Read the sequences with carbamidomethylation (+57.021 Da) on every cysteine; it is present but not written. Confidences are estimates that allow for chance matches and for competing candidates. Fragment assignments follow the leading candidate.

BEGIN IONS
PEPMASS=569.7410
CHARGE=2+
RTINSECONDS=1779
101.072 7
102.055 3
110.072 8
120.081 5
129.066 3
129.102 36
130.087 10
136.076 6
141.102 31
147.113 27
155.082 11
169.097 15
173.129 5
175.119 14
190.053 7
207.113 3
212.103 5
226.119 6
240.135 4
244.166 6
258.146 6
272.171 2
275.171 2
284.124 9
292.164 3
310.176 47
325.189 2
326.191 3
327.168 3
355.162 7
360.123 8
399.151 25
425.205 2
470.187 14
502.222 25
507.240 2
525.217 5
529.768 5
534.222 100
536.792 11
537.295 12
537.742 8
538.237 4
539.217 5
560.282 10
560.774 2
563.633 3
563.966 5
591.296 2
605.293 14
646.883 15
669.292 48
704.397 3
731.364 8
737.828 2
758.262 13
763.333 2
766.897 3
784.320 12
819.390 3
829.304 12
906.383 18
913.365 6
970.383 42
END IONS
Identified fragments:
mz,ion
147.113,y1 +K
310.176,y2 +Y
425.205,y3 +D
669.292,y5 +PM(+15.99)
784.320,y6 +D
913.365,y7 +E
970.383,y8 +G
534.222,y9++ +P
169.097,b2 +AP
226.119,b3 +G
355.162,b4 +E
470.187,b5 +D
829.304,b8 +PM(+15.99)D
129.102,y1-H2O
130.087,y1-NH3
292.164,y2-H2O
605.293,y5-CH4SO
906.383,y8-CH4SO
502.222,y9-CH4SO++
525.217,y9-H2O++
141.102,a2
327.168,a4
537.742,precursor-CH4SO++
155.082,int(PG)
284.124,int(PGE)
360.123,int(DPM(+15.99))
399.151,int(PGED)
102.055,imm E
136.076,imm Y
Candidate peptides:
  APGEDPM(+15.99)DYK | 99%
Modified residues: oxidation on M7
Monoisotopic mass: 1137.4648 Da
Source protein: RAC-beta serine/threonine-protein kinase (AKT2, P31751)
Protein positions: 114-123
Order not fixed by the main ion series: P6-M7

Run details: Sample origin: Homo sapiens. The sample: material: cultured breast cancer cells. Protease used: trypsin. Fragmentation was done with HCD.